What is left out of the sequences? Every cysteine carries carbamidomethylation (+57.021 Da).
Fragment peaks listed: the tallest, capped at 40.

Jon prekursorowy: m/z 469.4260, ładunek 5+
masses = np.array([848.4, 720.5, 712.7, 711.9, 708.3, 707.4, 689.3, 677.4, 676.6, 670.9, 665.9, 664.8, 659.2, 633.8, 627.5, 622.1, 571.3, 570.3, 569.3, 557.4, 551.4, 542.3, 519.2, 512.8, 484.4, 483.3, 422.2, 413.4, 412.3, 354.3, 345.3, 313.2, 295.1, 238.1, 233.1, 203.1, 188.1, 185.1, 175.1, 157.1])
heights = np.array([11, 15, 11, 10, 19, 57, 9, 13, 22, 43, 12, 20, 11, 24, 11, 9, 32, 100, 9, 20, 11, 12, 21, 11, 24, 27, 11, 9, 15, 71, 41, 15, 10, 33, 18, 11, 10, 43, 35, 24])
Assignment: IAMENDDGR[Label:13C(6)15N(4)]TEEEK[Label:13C(6)15N(2)]HSAVQR[Label:13C(6)15N(4)]
Reliability: 99%
Elemental formula: C74[13C]18H151N21[15N]10O37S; Calculated mass: 2342.0915 Da; Precursor error: +0.9 ppm; Bond coverage: 8 of 19; Protein: Ataxin-2-like protein (ATXN2L, Q8WWM7); Neutral mass: 2342.094 Da; Stretches of unproven order: I1-E4, N5-D7, G8-E11, E12-K14, Q19-R20
Ions assigned: 157.1 [a2+ or y2++]; 185.1 [y1+ or b2+]; 295.1 [y2-H2O+]; 313.2 [y2+]; 354.3 [y6++]; 412.3 [y3+]; 483.3 [y4+]; 519.2 [y13+++]; 551.4 [y9++ or y14-H2O+++]; 557.4 [b10++ or y14+++]; 570.3 [y5+]; 571.3 [y5+ 13C]; 622.1 [b11++]; 633.8 [y16+++]; 689.3 [y6-H2O+]; 707.4 [y6+]; 708.3 [y6+ 13C]; 720.5 [y18+++ or b19+++]

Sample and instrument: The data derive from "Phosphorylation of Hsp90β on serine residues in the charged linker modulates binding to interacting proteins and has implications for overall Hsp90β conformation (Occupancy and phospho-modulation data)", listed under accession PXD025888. The sample was prepared from Homo sapiens. Mass spectrometer used: Orbitrap Fusion. Fragments were measured at unit resolution, so match them within 0.5 m/z.